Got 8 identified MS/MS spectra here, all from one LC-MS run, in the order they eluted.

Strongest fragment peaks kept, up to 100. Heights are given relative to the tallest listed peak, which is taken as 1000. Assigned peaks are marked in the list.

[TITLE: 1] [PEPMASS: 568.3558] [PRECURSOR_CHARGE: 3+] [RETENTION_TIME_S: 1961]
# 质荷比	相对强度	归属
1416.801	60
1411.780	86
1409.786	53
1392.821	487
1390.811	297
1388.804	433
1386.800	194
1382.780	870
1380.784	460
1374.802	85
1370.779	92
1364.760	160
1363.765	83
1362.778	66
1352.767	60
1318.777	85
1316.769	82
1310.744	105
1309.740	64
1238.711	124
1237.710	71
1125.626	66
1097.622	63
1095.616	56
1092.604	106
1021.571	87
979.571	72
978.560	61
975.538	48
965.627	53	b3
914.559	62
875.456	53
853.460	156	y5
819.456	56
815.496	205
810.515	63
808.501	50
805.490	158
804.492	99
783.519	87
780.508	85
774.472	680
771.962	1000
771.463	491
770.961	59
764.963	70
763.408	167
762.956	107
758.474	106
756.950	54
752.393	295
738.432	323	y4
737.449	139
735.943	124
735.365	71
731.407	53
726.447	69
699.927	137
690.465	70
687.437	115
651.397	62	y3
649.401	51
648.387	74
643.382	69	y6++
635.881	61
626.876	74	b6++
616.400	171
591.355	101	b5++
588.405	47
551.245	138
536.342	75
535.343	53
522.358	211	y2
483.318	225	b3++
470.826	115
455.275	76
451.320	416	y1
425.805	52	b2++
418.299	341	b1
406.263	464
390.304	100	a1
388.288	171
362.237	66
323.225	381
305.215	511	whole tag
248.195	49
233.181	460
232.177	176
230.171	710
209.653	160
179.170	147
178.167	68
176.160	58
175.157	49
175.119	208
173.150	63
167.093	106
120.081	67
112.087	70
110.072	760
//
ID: (tmtpro)-LK(tmtpro)DSEAK(tmtpro) [good]
Modified residues: a TMTpro tag on the N-terminus, a TMTpro tag on K2 and a TMTpro tag on K7
Elemental formula: C57[13C]21H134N12[15N]6O22
Mass error: +0.5 ppm
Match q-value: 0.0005

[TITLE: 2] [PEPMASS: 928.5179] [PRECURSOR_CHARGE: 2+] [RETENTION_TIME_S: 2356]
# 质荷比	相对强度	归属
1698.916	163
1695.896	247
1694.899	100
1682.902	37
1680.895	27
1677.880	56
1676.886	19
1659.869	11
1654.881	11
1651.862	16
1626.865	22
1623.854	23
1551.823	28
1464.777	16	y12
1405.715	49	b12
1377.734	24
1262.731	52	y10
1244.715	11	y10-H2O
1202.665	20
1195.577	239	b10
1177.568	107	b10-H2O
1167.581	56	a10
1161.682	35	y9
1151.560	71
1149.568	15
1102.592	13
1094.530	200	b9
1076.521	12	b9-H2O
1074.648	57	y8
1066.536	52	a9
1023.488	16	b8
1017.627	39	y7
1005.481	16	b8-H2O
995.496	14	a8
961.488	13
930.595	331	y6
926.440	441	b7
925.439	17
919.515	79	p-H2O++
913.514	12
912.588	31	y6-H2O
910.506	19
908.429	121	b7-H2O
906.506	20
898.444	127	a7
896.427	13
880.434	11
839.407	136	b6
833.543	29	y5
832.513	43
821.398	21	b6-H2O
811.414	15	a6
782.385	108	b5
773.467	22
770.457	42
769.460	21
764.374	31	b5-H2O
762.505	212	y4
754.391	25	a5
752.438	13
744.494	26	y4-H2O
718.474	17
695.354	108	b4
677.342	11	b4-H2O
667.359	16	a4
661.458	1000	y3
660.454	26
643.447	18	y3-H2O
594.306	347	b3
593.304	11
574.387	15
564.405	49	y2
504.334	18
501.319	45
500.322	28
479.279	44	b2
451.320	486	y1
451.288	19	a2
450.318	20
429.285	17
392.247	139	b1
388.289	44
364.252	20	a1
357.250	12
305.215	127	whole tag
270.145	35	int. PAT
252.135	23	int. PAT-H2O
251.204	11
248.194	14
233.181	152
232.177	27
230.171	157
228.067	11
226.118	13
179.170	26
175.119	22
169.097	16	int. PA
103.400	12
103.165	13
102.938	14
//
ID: (tmtpro)-SSDTSGSPATPLK(tmtpro) [firm]
Modified residues: a TMTpro tag on the N-terminus and a TMTpro tag on K13
Elemental formula: C67[13C]14H136N16[15N]4O28
Mass error: +1.5 ppm
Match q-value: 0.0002

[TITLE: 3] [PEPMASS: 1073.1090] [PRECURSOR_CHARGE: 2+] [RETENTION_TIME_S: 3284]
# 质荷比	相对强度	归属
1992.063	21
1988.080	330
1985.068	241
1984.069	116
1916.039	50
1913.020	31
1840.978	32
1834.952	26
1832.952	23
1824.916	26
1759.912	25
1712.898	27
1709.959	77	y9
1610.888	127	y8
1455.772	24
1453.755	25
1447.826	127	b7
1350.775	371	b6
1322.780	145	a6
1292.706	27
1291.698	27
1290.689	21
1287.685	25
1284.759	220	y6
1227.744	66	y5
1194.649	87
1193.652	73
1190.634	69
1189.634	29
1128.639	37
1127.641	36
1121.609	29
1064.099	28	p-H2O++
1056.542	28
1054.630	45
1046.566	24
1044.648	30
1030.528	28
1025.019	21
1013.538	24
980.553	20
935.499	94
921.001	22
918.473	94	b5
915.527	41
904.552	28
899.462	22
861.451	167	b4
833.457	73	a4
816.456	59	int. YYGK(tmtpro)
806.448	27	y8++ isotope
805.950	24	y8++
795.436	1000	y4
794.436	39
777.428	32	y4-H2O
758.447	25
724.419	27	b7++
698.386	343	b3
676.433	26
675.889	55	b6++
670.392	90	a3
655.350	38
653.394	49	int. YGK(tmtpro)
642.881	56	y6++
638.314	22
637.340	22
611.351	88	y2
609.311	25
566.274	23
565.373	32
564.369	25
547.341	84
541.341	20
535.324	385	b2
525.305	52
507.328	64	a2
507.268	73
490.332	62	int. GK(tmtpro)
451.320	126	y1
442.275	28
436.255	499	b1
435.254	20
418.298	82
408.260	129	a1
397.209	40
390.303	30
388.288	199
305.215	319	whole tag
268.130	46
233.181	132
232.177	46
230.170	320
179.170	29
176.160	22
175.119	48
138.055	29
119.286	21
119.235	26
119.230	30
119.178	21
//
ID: (tmtpro)-MVYYGK(tmtpro)PSC(cam)K(tmtpro) [firm]
Modified residues: a TMTpro tag on the N-terminus, a TMTpro tag on K6, carbamidomethylation on C9 and a TMTpro tag on K10
Elemental formula: C79[13C]21H160N16[15N]6O24S2
Mass error: +4.2 ppm
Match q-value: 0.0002

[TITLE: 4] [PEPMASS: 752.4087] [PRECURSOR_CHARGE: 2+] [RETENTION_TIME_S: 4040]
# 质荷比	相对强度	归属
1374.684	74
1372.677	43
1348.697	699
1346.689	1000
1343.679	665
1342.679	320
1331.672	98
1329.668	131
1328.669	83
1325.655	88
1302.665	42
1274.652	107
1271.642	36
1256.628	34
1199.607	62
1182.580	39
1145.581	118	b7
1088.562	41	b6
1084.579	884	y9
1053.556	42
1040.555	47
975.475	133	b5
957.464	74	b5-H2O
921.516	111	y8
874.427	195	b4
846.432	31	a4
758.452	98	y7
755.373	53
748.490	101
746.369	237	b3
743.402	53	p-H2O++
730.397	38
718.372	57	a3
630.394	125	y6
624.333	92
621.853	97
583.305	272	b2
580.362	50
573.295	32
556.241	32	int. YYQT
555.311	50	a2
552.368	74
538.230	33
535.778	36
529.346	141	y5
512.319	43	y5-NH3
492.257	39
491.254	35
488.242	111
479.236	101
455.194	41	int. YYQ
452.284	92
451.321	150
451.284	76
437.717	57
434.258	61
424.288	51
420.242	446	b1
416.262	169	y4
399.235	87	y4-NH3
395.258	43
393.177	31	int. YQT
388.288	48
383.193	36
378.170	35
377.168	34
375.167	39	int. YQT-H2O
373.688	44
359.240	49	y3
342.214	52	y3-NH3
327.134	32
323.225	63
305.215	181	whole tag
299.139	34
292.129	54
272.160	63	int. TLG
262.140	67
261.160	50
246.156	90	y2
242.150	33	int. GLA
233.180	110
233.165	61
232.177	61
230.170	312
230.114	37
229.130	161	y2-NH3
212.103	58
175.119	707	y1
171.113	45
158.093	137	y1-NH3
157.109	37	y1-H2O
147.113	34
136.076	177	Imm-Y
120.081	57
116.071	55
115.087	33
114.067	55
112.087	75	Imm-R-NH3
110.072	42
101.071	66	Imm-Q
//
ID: (tmtpro)-DYYQTLGLAR [firm]
Modified residues: a TMTpro tag on the N-terminus
Elemental formula: C62[13C]7H107N15[15N]2O20
Mass error: -1.7 ppm
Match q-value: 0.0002

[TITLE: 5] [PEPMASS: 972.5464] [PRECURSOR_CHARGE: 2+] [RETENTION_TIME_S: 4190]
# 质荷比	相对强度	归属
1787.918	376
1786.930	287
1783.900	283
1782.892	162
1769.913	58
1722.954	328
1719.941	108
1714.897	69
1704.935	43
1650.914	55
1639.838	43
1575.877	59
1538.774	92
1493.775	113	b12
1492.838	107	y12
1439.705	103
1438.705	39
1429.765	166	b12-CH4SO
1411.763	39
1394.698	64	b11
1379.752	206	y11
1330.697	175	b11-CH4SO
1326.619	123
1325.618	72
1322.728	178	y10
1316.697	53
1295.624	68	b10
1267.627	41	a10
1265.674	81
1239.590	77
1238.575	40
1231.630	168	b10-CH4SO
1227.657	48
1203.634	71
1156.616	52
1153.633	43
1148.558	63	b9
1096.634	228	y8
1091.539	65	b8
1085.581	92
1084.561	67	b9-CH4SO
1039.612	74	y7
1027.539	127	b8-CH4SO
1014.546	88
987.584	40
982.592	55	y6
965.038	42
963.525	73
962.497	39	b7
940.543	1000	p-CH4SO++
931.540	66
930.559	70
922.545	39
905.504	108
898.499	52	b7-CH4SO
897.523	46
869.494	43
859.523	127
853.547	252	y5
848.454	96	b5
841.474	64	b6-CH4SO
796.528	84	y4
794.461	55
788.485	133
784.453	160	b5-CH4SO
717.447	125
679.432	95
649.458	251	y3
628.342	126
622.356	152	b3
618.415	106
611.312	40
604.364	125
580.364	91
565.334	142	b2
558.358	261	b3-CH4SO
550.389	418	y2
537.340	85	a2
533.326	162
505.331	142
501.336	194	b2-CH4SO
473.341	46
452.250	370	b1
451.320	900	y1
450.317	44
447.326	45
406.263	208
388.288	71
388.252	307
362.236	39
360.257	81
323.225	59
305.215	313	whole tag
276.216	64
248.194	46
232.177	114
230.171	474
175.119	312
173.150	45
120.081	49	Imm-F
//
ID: (tmtpro)-M(ox)LGPEGGEGFVVK(tmtpro) [firm]
Modified residues: a TMTpro tag on the N-terminus, oxidation on M1 and a TMTpro tag on K13
Elemental formula: C75[13C]14H144N16[15N]4O25S
Mass error: +5.1 ppm
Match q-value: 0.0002

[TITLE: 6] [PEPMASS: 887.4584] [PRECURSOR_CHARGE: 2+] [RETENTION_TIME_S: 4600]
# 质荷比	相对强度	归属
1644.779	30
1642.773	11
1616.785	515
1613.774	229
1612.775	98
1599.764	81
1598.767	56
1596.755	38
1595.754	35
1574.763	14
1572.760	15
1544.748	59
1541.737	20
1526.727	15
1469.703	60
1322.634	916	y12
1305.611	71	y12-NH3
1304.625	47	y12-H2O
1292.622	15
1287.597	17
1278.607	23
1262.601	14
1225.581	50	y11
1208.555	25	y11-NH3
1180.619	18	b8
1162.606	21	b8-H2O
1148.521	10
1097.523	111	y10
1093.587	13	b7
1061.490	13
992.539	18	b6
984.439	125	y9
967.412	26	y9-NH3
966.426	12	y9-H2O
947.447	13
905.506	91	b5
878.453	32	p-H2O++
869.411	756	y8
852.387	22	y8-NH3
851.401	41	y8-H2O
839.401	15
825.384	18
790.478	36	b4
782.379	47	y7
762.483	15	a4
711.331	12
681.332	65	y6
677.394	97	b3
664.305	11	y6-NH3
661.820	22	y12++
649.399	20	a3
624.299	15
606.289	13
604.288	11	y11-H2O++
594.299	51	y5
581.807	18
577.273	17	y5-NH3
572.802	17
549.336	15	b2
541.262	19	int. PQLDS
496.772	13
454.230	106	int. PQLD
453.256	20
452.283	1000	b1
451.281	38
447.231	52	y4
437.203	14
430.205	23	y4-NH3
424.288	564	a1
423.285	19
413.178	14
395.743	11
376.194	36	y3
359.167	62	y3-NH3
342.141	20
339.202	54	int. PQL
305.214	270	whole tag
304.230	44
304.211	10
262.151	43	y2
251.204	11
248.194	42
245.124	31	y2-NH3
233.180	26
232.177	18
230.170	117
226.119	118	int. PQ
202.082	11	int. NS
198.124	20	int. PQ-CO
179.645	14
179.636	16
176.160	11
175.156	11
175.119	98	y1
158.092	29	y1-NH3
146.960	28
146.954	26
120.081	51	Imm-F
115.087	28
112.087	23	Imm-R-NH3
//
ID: (tmtpro)-FPQLDSTSFANSR [firm]
Modified residues: a TMTpro tag on the N-terminus
Elemental formula: C72[13C]7H121N19[15N]2O25
Mass error: +0.3 ppm
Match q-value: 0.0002

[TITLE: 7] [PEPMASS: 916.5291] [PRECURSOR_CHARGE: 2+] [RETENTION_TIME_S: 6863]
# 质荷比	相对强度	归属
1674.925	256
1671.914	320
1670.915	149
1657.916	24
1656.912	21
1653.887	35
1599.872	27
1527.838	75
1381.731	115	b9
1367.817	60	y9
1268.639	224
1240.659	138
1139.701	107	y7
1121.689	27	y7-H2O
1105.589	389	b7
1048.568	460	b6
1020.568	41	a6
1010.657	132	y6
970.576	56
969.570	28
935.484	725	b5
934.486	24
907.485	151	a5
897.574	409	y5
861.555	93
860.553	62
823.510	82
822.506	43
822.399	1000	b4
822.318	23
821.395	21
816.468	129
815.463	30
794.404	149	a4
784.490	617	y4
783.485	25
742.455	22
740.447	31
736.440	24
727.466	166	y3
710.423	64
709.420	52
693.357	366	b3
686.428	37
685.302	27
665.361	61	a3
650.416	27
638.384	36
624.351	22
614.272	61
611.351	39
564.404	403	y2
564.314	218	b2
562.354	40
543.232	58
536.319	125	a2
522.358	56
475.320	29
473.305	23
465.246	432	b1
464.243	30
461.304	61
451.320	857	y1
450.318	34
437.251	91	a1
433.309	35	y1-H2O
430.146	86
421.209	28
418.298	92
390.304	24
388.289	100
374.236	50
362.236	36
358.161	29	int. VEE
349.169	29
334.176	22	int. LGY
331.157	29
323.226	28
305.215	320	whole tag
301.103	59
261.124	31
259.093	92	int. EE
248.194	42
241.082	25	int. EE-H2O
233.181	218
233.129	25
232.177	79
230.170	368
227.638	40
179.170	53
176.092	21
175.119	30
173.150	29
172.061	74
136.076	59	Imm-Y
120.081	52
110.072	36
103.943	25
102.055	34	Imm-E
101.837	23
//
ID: (tmtpro)-C(cam)VEEILGYLK(tmtpro) [firm]
Modified residues: a TMTpro tag on the N-terminus, carbamidomethylation on C1 and a TMTpro tag on K10
Elemental formula: C71[13C]14H140N14[15N]4O23S
Mass error: +1.4 ppm
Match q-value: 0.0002
Looks chimeric with: (tmtpro)-GVTFLFPIQAK(tmtpro) (2+, m/z 915.06): b2 461.304, y2 522.358, b3 562.354, y3 650.416, b4 709.420, b5 822.506, y5 860.553, b6 969.570

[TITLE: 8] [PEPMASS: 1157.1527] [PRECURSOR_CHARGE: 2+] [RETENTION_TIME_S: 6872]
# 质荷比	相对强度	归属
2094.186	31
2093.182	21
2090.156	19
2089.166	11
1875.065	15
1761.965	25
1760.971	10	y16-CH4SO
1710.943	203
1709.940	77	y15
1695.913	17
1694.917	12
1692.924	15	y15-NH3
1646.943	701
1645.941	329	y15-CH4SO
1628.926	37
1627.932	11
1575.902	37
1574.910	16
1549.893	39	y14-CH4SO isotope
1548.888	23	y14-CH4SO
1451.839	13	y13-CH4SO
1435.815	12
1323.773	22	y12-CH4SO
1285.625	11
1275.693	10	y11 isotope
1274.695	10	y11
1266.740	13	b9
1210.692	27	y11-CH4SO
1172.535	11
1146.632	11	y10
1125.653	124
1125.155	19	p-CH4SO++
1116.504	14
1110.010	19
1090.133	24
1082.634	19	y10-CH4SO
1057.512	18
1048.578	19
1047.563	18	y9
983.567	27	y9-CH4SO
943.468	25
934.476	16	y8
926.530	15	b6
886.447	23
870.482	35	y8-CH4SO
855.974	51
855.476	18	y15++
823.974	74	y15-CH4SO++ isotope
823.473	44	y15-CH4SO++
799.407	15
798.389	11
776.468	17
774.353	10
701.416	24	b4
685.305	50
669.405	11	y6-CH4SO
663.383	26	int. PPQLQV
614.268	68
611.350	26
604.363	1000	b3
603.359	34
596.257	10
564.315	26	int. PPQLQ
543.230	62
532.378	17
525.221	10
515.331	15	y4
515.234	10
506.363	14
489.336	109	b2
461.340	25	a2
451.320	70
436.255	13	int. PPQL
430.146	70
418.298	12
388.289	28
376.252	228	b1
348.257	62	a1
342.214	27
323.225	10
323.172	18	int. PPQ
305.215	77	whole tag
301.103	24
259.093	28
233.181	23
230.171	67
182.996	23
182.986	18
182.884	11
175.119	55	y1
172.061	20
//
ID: (tmtpro)-ALDPPQLQVISNAM(ox)NLLR [firm]
Modified residues: a TMTpro tag on the N-terminus and oxidation on M14
Elemental formula: C95[13C]7H174N26[15N]2O30S
Mass error: +2.7 ppm
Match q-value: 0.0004

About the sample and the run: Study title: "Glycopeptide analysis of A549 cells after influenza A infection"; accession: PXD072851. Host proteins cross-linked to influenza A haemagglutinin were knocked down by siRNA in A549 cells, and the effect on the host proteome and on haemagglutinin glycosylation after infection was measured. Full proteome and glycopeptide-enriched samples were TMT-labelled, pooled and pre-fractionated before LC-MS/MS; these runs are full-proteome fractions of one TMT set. The sample: organism: Homo sapiens; influenza A virus; strain: A549; material: cells; fraction: F13. Protease for the digest: trypsin. Ion dissociation was performed by HCD.